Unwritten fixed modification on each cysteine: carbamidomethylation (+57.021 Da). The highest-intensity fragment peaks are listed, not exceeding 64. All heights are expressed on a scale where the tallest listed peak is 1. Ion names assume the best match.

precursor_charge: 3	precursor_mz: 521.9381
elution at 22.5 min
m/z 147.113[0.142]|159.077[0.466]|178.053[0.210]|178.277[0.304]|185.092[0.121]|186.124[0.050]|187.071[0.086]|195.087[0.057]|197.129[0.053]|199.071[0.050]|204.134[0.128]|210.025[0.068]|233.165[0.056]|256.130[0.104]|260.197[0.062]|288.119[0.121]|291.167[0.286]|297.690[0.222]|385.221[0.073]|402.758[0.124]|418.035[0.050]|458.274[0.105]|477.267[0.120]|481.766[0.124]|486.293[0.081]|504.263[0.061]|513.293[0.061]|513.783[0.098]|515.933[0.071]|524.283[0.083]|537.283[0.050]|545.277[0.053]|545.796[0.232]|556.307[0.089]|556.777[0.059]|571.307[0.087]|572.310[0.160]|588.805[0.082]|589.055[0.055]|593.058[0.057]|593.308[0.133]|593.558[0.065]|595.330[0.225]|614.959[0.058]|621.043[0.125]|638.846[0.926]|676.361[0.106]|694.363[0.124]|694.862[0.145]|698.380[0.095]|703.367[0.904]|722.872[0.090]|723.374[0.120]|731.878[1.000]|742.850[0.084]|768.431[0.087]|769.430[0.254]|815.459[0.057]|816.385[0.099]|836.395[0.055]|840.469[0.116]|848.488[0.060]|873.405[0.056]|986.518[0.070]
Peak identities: 147.11 y1 | 159.08 b2 | 186.12 y2-H2O | 187.07 internal GE | 204.13 y2 | 288.12 b3 | 291.17 y3 | 477.27 y5 | 481.77 y9++ | 515.93 precursor-H2O+++ | 537.28 y10-NH3++ | 545.80 y10++ | 595.33 y11++ | 638.85 y12++ | 694.36 y13-H2O++ | 694.86 y13-H2O++ isotope | 703.37 y13++ | 722.87 y14-H2O++ | 723.37 y14-H2O++ isotope | 731.88 y14++
Leading candidate: TGESVQSRELSVSGK (0.99)
PTMs: none; Formula: C63H110N20O26; Precursor mass error: +1.6 ppm; Measured neutral mass: 1562.792 Da; Order taken from the database: S7-L10, S11-V12

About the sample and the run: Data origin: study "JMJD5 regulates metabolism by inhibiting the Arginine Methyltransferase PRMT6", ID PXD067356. The study covers Homo sapiens and Mus musculus. The sample: genotype: JMJD5 wild type. Protease: trypsin. Note that the data were acquired on Orbitrap Fusion Lumos with HCD fragmentation.